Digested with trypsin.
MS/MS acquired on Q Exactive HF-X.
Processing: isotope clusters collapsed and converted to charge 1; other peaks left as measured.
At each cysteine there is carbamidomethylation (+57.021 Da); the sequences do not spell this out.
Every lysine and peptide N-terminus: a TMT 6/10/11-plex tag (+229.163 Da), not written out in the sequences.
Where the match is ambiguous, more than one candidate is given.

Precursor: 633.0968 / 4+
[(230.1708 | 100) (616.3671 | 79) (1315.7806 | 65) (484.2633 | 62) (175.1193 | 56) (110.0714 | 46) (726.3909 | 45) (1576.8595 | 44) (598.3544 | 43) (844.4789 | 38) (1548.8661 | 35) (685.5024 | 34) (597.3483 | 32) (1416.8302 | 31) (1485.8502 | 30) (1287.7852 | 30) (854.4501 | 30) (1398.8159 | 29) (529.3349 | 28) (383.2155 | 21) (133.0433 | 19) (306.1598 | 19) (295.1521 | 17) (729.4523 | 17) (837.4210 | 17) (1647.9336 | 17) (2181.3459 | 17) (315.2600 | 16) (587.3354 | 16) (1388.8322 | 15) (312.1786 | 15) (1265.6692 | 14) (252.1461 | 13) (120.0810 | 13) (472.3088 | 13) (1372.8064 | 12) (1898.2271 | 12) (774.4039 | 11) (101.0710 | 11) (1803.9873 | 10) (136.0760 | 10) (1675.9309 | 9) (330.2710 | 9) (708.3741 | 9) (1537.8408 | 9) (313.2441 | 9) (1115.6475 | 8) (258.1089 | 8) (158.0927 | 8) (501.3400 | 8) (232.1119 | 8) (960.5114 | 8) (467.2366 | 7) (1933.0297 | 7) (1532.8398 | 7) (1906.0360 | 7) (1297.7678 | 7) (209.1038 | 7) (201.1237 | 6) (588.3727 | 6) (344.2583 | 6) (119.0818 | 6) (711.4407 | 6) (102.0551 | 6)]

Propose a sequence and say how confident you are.
1) LWSLDNKTCVQEITAHR [0.99]

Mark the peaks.
230.17 cleaved tag, 616.37 b(3), 1315.78 b(7), 484.26 y(4), 175.12 y(1), 110.07 immonium H, 726.39 y(6), 1576.86 b(9), 598.35 b(3)-H2O, 844.48 b(5), 1548.87 a(9), 597.35 y(5), 1416.83 b(8), 1287.79 a(7), 854.45 y(7), 1398.82 b(8)-H2O, 529.33 b(2), 383.22 y(3), 133.04 immonium C(cam), 295.15 y(2)-NH3, 729.45 b(4), 837.42 y(7)-NH3, 1647.93 a(10), 315.26 a(1), 587.34 int(DNK), 1388.83 a(8), 312.18 y(2), 472.31 int(NK), 101.07 immonium Q, 1803.99 b(11), 1675.93 b(10), 708.37 y(6)-H2O, 258.11 int(QE), 158.09 y(1)-NH3, 501.34 a(2), 467.24 y(4)-NH3, 1933.03 b(12), 1297.77 b(7)-H2O, 209.10 int(AH), 201.12 int(SL), 588.37 a(3), 711.44 b(4)-H2O, 102.06 immonium E

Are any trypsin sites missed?
It contains 1, located after K7.

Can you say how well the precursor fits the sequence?
The mass error is +0.2 ppm, as the calculated m/z is 633.0967.

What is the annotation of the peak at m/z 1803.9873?
Ion b(11) is the peak at m/z 1803.9873: the first 11 residues (LWSLDNKTCVQ), charge 1+.

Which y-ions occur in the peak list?
y1, y2, y3, y4, y5, y6 and y7.